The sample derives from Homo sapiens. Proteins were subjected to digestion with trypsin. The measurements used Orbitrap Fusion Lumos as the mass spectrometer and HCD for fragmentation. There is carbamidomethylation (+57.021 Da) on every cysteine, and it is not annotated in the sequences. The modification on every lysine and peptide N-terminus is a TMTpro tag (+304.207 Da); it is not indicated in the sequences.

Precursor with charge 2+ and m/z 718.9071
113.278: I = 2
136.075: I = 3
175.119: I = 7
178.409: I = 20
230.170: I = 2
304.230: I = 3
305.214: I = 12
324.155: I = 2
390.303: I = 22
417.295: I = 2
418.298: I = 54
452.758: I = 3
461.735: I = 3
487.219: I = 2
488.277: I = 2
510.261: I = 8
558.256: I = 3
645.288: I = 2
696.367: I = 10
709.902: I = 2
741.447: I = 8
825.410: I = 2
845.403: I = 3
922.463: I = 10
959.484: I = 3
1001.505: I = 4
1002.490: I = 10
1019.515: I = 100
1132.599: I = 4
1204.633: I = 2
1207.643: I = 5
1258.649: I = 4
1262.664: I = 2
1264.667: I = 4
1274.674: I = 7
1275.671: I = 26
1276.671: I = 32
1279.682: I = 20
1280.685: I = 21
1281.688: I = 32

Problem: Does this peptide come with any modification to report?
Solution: Negative.

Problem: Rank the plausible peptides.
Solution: LPPEYASTVR
Confidence: 99%

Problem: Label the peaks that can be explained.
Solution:
136.075,imm Y
175.119,y1
305.214,intact tag
324.155,PPE internal
390.303,a1
418.298,b1
461.735,y8²⁺
487.219,PPEY internal
510.261,y9²⁺
558.256,PPEYA internal
645.288,PPEYAS internal
696.367,y6
709.902,p-H2O²⁺
741.447,b4
825.410,y7
922.463,y8
1001.505,y9-H2O
1002.490,y9-NH3
1019.515,y9

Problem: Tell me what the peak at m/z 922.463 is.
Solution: m/z 922.463 represents y8, namely the last 8 residues (PEYASTVR), charge 1+.

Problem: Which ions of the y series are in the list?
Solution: y1, y6, y7, y8 and y9.

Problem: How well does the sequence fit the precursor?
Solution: Against the calculated m/z of 718.9071, the error is +0.1 ppm.

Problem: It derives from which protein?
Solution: Transcription initiation factor TFIID subunit 7 (TAF7, Q15545), residues 20 to 29.